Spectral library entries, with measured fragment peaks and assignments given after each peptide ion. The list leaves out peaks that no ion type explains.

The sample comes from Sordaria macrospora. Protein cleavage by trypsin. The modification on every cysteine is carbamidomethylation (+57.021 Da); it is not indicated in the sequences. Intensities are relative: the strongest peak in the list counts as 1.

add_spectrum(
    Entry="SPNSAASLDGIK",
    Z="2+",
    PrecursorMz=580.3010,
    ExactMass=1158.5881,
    mass=[84.08, 86.10, 87.06, 129.10, 130.09, 147.11, 157.10, 159.08, 167.08, 173.13, 174.09, 184.11, 185.09, 201.12, 202.08, 212.10, 273.12, 281.12, 282.11, 299.13, 317.15, 317.22, 358.17, 368.16, 370.17, 373.17, 386.17, 432.24, 439.19, 457.20, 527.78, 536.78, 545.33, 571.79, 632.36, 703.40, 774.43, 843.46, 861.47, 957.50, 958.48, 975.51],
    RelativeIntensity=[0.085, 0.166, 0.453, 0.138, 0.132, 0.306, 0.808, 0.019, 0.034, 0.029, 0.036, 0.102, 0.464, 0.024, 0.088, 0.251, 0.050, 0.202, 0.089, 0.195, 0.021, 0.488, 0.021, 0.124, 0.059, 0.031, 0.156, 0.207, 0.104, 0.057, 0.054, 0.282, 0.134, 0.044, 0.485, 1.000, 0.653, 0.093, 0.975, 0.067, 0.118, 0.774],
    ion=["immonium K-NH3", "immonium L/I", "immonium N", "y1-H2O", "y1-NH3", "y1", "a2", "int SA", "b2-H2O", "int SL-CO", "int NS-CO", "int PN-CO", "b2", "int SL", "int NS", "int PN", "int NSA", "b3-H2O", "b3-NH3", "b3", "int SAAS", "y3", "a4", "b4-H2O", "int PNSA", "int SLDG", "b4", "y4", "b5-H2O", "b5", "y11-H2O++", "y11++", "y5", "prec-NH3++", "y6", "y7", "y8", "y9-H2O", "y9", "y10-H2O", "y10-NH3", "y10"]
)
Reliability: 99%

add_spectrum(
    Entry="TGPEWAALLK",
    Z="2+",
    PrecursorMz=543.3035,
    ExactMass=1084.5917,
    mass=[84.04, 84.08, 86.10, 127.09, 129.10, 130.09, 147.11, 155.08, 159.08, 159.09, 199.11, 227.10, 238.12, 256.13, 260.20, 284.12, 329.16, 357.18, 369.25, 373.28, 385.17, 413.18, 444.32, 455.26, 464.27, 492.78, 515.36, 668.34, 701.44, 812.47, 830.48, 927.53, 984.55],
    RelativeIntensity=[0.042, 0.110, 0.215, 0.158, 0.241, 0.145, 0.360, 0.298, 0.247, 0.055, 0.286, 0.434, 0.039, 0.072, 0.189, 0.104, 0.090, 0.033, 0.041, 0.098, 0.049, 0.108, 0.171, 0.090, 1.000, 0.076, 0.409, 0.170, 0.957, 0.112, 0.504, 0.232, 0.089],
    ion=["immonium E-H2O", "immonium K-NH3", "immonium L/I", "int GP-CO", "y1-H2O", "y1-NH3", "y1", "int GP", "b2", "immonium W", "int PE-CO", "int PE", "b3-H2O", "b3", "y2", "int GPE", "int WAA", "a4", "int AALL", "y3", "b4", "int PEW", "y4", "y8-H2O++", "y8++", "y9++", "y5", "int PEWAAL", "y6", "y7-H2O", "y7", "y8", "y9"]
)
Reliability: 99%

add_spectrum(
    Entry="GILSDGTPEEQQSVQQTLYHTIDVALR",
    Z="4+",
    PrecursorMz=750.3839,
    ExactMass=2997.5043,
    mass=[227.10, 228.13, 239.11, 257.12, 284.20, 356.15, 359.24, 361.13, 371.23, 373.17, 458.31, 462.77, 484.20, 544.29, 573.34, 600.84, 612.26, 626.31, 644.33, 686.42, 706.88, 770.42, 787.47, 863.97, 924.52, 927.50, 928.00, 936.49, 1087.58, 1169.60, 1200.68, 1301.71, 1411.75, 1429.77, 1540.82, 1557.84, 1656.89, 1743.94, 1871.97, 1982.02, 2111.08, 2129.07, 2337.17, 2355.20],
    RelativeIntensity=[0.182, 0.032, 0.037, 0.053, 0.174, 0.194, 0.082, 0.062, 0.096, 0.035, 0.342, 0.070, 0.170, 0.048, 0.186, 0.031, 0.122, 0.171, 0.140, 0.144, 0.077, 0.131, 0.446, 0.030, 0.412, 0.030, 0.165, 0.030, 0.568, 0.041, 0.149, 0.378, 0.088, 0.147, 0.611, 0.270, 0.292, 0.738, 0.130, 0.132, 0.063, 0.265, 0.488, 1.000],
    ion=["int PE", "int VQ", "int HT", "int QQ", "b3", "int PEE", "y3", "int SDGT", "b4", "int LSDG", "y4", "y8++", "int PEEQ", "y9++", "y5", "y10++", "int PEEQQ", "b7-H2O", "b7", "y6", "y12-NH3++", "y13-H2O++", "y7", "y15-NH3++", "y8", "y16-H2O++", "y16-NH3++", "y16++", "y9", "y20-NH3++", "y10", "y11", "y12-H2O", "y12", "y13-NH3", "y13", "y14", "y15", "y16", "y17-H2O", "y18-H2O", "y18", "y20-H2O", "y20"]
)
Reliability: 99%

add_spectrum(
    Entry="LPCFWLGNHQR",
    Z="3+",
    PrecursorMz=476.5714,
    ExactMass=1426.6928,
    mass=[110.07, 120.08, 133.04, 159.09, 175.12, 183.15, 211.14, 220.62, 230.10, 258.09, 280.11, 297.64, 303.18, 306.16, 308.11, 334.15, 371.17, 405.16, 406.53, 438.88, 440.24, 447.22, 455.73, 494.19, 520.76, 529.27, 554.28, 591.24, 594.27, 600.77, 607.27, 609.29, 611.30, 657.81, 676.33, 704.32, 707.36, 724.38, 893.44, 910.46, 1040.51, 1057.54],
    RelativeIntensity=[0.081, 0.163, 0.063, 0.124, 0.105, 0.093, 0.056, 0.074, 0.214, 0.351, 0.298, 0.036, 0.150, 0.132, 0.196, 0.113, 0.034, 0.183, 0.020, 0.520, 0.161, 0.062, 0.091, 0.154, 0.019, 0.149, 0.183, 0.169, 0.126, 0.060, 0.022, 0.274, 1.000, 0.122, 0.054, 0.078, 0.084, 0.748, 0.069, 0.574, 0.020, 0.249],
    ion=["immonium H", "immonium F", "immonium C(cam)", "immonium W", "y1", "a2", "b2", "y3++", "int PC-CO", "int PC", "int CF-CO", "y5-NH3++", "y2", "y5++", "int CF", "int FW", "b3", "int PCF", "y9+++", "y10+++", "y3", "y7-NH3++", "y7++", "int CFW", "y8-NH3++", "y8++", "y4", "int PCFW", "y5-NH3", "y9-NH3++", "int CFWL", "y9++", "y5", "y10++", "a5", "b5", "y6-NH3", "y6", "y7-NH3", "y7", "y8-NH3", "y8"]
)
Reliability: 99%